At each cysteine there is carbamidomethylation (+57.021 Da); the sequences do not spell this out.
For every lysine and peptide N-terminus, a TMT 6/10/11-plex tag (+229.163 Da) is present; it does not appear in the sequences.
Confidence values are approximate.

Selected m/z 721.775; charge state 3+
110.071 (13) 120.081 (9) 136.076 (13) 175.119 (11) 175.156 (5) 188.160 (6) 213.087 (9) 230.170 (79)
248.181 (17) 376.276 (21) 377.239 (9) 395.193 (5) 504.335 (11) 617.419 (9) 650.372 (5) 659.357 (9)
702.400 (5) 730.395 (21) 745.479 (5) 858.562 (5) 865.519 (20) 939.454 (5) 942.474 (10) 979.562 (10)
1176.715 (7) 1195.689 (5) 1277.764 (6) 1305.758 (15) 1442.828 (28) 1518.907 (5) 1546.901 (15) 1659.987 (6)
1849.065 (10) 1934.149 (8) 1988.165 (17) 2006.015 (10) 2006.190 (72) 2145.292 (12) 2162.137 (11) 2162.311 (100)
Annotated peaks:
376.276,y_1 +K
504.335,y_2 +Q
617.419,y_3 +L
745.479,y_4 +Q
858.562,y_5 +L
377.239,b_1 +F
1176.715,b_6
1305.758,b_7 +E
1546.901,b_9 +LQ
1659.987,b_10 +L
1277.764,a_7
1518.907,a_9
120.081,imm(F)
230.170,whole tag
First choice: FQNSLKELQLQK (confidence 99%)
Calculated mass: 2162.3032 Da
Explained intensity: 32%
Backbone bonds with an ion: 7 of 11
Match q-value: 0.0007
Observed mass: 2162.303 Da

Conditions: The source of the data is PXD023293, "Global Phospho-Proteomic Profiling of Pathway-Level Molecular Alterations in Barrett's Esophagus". Source species: Homo sapiens. Conditions of this sample: material: esophageal biopsy; multiplexed: Barrett's esophagus, paired adjacent normal and non-Barrett's control biopsies. Proteolytic enzyme: trypsin. Mass spectrometer used: Q Exactive HF-X. These are deconvoluted peaks, so an ion of higher charge, the precursor included, can appear at its 1+ m/z.